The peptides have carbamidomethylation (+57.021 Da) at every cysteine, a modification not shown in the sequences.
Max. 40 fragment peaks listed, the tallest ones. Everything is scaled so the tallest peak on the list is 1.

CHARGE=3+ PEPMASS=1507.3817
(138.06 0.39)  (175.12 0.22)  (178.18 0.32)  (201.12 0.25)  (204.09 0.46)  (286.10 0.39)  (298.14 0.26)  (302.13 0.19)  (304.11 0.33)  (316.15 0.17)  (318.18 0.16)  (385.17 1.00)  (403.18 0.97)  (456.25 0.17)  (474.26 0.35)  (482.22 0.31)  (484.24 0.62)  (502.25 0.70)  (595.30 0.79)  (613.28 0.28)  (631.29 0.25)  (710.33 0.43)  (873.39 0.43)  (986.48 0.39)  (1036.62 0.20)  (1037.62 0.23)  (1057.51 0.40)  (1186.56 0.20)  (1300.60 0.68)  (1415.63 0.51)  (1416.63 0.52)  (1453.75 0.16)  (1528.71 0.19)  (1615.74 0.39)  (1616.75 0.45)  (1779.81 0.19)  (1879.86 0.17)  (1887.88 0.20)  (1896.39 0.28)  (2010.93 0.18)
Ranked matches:
1. VSDTVVEPYNATLSVHQLVENTDETYSIDNEALYDICFR - probable
Formula: C197H299N49O71S
Theoretical neutral mass: 4519.1013 Da
Bond coverage: 16 of 38
Precursor neutral mass: 4519.123 Da
Stretches of unproven order: V1-D3, V6-E24, T25-Y26, C37-F38
Matched peaks: [(175.12, "y(1)"), (201.12, "internal TV"), (286.10, "internal SDT-H2O"), (298.14, "internal DTV-H2O"), (302.13, "b(3)"), (304.11, "internal SDT"), (316.15, "internal DTV"), (385.17, "b(4)-H2O"), (403.18, "b(4)"), (456.25, "internal LVEN"), (474.26, "a(5)"), (482.22, "y(3)"), (484.24, "b(5)-H2O"), (502.25, "b(5)"), (595.30, "y(4)"), (710.33, "y(5)"), (873.39, "y(6)"), (986.48, "y(7)"), (1057.51, "y(8)"), (1186.56, "y(9)"), (1300.60, "y(10)"), (1415.63, "y(11)"), (1416.63, "y(11) isotope"), (1528.71, "y(12)"), (1615.74, "y(13)"), (1616.75, "y(13) isotope"), (1879.86, "y(15)")]

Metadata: Proteins reduced (DTT), alkylated (iodoacetamide), trypsin digested twice, desalted on C18/HLB; intact glycopeptides enriched by Oasis MAX and/or ZIC-HILIC in different orders; some treated with exoglycosidases; LC-MS/MS on Orbitrap Fusion Lumos with stepped collision energy. Recorded for this sample: organism: Mus musculus; material: brain; treatment: untreated; extract: MAX glycopeptide enrichment. The proteins underwent trypsin digestion. How were the spectra acquired? On Orbitrap Fusion Lumos, using HCD.